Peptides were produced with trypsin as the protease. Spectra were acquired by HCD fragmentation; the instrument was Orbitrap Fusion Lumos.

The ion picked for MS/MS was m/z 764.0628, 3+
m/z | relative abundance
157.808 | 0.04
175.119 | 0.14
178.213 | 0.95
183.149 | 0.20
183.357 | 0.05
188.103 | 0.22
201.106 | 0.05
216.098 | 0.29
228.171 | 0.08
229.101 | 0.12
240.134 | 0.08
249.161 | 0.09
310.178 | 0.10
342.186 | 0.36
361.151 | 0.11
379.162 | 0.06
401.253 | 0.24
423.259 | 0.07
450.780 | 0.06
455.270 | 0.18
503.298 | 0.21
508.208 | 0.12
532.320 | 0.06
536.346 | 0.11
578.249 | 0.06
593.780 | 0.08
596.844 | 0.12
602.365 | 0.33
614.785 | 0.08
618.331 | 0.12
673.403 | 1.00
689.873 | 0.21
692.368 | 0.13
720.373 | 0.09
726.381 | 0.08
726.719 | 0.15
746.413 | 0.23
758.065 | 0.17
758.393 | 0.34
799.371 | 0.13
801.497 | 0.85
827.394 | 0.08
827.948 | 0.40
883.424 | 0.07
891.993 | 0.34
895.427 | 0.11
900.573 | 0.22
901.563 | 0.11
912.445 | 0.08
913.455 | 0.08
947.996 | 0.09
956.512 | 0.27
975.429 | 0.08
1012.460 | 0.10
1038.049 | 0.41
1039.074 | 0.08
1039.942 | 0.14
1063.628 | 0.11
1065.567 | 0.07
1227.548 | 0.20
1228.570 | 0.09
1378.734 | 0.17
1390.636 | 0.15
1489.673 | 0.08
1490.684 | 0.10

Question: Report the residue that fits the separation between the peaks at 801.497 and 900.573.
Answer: Here the gap is 99.076, a match for valine (V) with its residue mass of 99.068.

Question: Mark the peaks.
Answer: y1 = 175.119, a2 = 188.103, b2 = 216.098, int. VK = 228.171, b3-H2O = 361.151, b3 = 379.162, y7^2+ = 401.253, y8^2+ = 450.780, y4 = 503.298, b4 = 508.208, y9^2+ = 532.320, y10^2+ = 596.844, y5 = 602.365, y6 = 673.403, y12^2+ = 689.873, y17^3+ = 692.368, y13^2+ = 746.413, p-H2O^3+ = 758.065, p-NH3^3+ = 758.393, b6 = 799.371, y7 = 801.497, y14^2+ = 827.948, y15^2+ = 891.993, b7-NH3 = 895.427, y8 = 900.573, b7 = 912.445, b7 iso1 = 913.455, y16-NH3^2+ = 947.996, y16^2+ = 956.512, y17^2+ = 1038.049, y9 = 1063.628, b10 = 1227.548, y12 = 1378.734, b11 = 1390.636, b12 = 1489.673, b12 iso1 = 1490.684

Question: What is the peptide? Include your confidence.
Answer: NTYEKYLGEEYVKAVTNLR
Estimated confidence: very strong